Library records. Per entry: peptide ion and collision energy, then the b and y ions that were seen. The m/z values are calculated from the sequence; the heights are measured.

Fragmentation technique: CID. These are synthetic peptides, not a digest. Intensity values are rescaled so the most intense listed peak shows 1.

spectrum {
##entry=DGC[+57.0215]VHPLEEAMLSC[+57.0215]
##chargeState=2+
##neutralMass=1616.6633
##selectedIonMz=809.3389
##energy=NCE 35
m/z (Th)	I(rel)	ion
266.081	0.33	y2
333.086	0.02	b3
379.165	0.17	y3
432.155	0.01	b4
510.205	0.09	y4
519.221	0.01	b9 2+
554.740	0.06	b10 2+
569.214	0.08	b5
581.242	0.06	y5
593.765	0.01	y10 2+
620.260	0.16	b11 2+
666.266	0.03	b6
676.802	0.31	b12 2+
710.285	0.09	y6
720.318	0.77	b13 2+
723.315	0.05	y12 2+
751.825	0.34	y13 2+
779.350	0.14	b7
839.327	0.04	y7
908.393	0.14	b8
952.411	0.03	y8
1037.436	0.11	b9
1049.464	0.09	y9
1108.473	0.23	b10
1186.523	0.06	y10
1239.513	0.54	b11
1285.592	0.01	y11
1352.597	1.00	b12
1439.629	0.31	b13
}

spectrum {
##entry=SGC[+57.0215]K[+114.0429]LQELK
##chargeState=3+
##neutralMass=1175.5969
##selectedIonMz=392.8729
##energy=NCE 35
m/z (Th)	I(rel)	ion
145.061	0.05	b2
147.113	0.06	y1
259.153	0.08	y4 2+
260.197	0.20	y2
274.118	0.09	b4 2+
305.091	0.09	b3
315.695	0.08	y5 2+
330.660	0.31	b5 2+
436.764	0.14	y6 2+
459.211	0.09	b7 2+
515.753	0.04	b8 2+
517.298	1.00	y4
545.290	0.09	y8 2+
547.229	0.10	b4
630.382	0.10	y5
660.313	0.06	b5
}

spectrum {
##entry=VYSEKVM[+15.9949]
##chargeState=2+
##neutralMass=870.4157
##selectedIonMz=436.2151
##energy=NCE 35
m/z (Th)	I(rel)	ion
166.053	0.01	y1
263.139	0.40	b2
350.171	0.03	b3
386.681	0.04	y6 2+
393.217	0.02	y3
522.259	0.04	y4
609.291	1.00	y5
706.377	0.01	b6
772.355	0.04	y6
}

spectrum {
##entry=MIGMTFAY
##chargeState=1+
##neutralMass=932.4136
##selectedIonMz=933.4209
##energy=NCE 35
m/z (Th)	I(rel)	ion
302.153	0.06	b3
400.187	0.03	y3
433.194	0.09	b4
501.234	0.13	y4
534.241	0.16	b5
632.275	0.10	y5
681.310	0.51	b6
689.296	0.24	y6
752.347	1.00	b7
802.380	0.06	y7
}

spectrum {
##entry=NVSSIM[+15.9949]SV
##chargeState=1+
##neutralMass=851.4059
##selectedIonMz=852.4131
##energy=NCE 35
m/z (Th)	I(rel)	ion
301.151	0.05	b3
352.154	0.60	y3
388.183	0.03	b4
465.238	0.42	y4
501.267	0.23	b5
552.270	0.32	y5
639.302	1.00	y6
648.302	0.98	b6
735.334	0.72	b7
738.370	0.13	y7
}

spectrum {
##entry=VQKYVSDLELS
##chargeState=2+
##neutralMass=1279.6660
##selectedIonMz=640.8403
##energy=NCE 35
m/z (Th)	I(rel)	ion
219.134	0.08	y2
228.134	0.11	b2
348.177	0.04	y3
356.229	0.10	b3
461.261	0.04	y4
467.256	0.03	b8 2+
519.293	0.06	b4
527.277	0.03	y9 2+
531.777	0.28	b9 2+
576.288	0.04	y5
588.319	1.00	b10 2+
591.306	0.04	y10 2+
618.361	0.51	b5
663.320	0.18	y6
705.393	0.06	b6
762.388	0.06	y7
820.420	0.14	b7
925.451	0.09	y8
933.504	0.15	b8
1053.546	0.18	y9
1062.547	0.41	b9
1175.631	0.01	b10
}

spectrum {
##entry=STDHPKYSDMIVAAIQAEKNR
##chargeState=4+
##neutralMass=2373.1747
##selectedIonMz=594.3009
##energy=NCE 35
m/z (Th)	I(rel)	ion
189.087	0.01	b2
209.132	0.01	y3 2+
289.162	0.03	y2
309.172	0.02	y5 2+
334.189	0.01	y9 3+
367.212	0.02	y10 3+
373.201	0.03	y6 2+
404.907	0.02	y11 3+
415.196	0.04	b7 2+
417.257	0.06	y3
429.743	0.07	y7 2+
441.173	0.11	b4
448.587	0.01	y12 3+
458.712	0.05	b8 2+
465.262	0.24	y8 2+
486.929	0.01	y13 3+
500.780	0.45	y9 2+
506.242	0.02	b14 3+
516.225	0.12	b9 2+
538.226	0.02	b5
543.936	0.13	b15 3+
546.299	0.09	y4
550.315	1.00	y10 2+
570.294	0.06	y15 3+
581.745	0.27	b10 2+
586.622	0.02	b16 3+
606.857	0.24	y11 2+
610.301	0.02	b17 3+
612.993	0.03	y16 3+
617.337	0.18	y5
638.287	0.38	b11 2+
645.344	0.43	y17 3+
653.316	0.02	b18 3+
666.321	0.07	b6
672.377	0.38	y12 2+
687.822	0.14	b12 2+
691.030	0.14	y18 3+
696.014	0.01	b19 3+
723.340	0.11	b13 2+
729.890	0.64	y13 2+
734.028	0.01	b20 3+
745.395	0.14	y6
758.859	0.20	b14 2+
763.055	0.10	y20 3+
773.406	0.17	y14 2+
815.401	0.03	b15 2+
829.384	0.02	b7
854.938	0.17	y15 2+
858.479	0.03	y7
879.430	0.02	b16 2+
916.416	0.02	b8
918.985	0.04	y16 2+
929.516	0.02	y8
967.512	0.07	y17 2+
979.470	0.03	b18 2+
1000.553	0.03	y9
1031.443	0.04	b9
1144.079	0.01	y20 2+
1162.483	0.04	b10
1275.567	0.01	b11
}

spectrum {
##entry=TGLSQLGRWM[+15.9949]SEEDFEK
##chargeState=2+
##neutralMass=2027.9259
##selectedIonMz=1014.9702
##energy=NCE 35
m/z (Th)	I(rel)	ion
423.224	0.60	y3
538.251	0.40	y4
667.293	0.40	y5
803.862	0.40	b14 2+
813.458	0.40	b8
879.394	0.20	y14 2+
883.368	0.60	y7
941.917	0.40	b16 2+
999.537	0.40	b9
1146.572	0.40	b10
1362.647	0.60	b12
1491.690	0.40	b13
1542.689	0.60	y12
1606.717	1.00	b14
1753.785	0.20	b15
}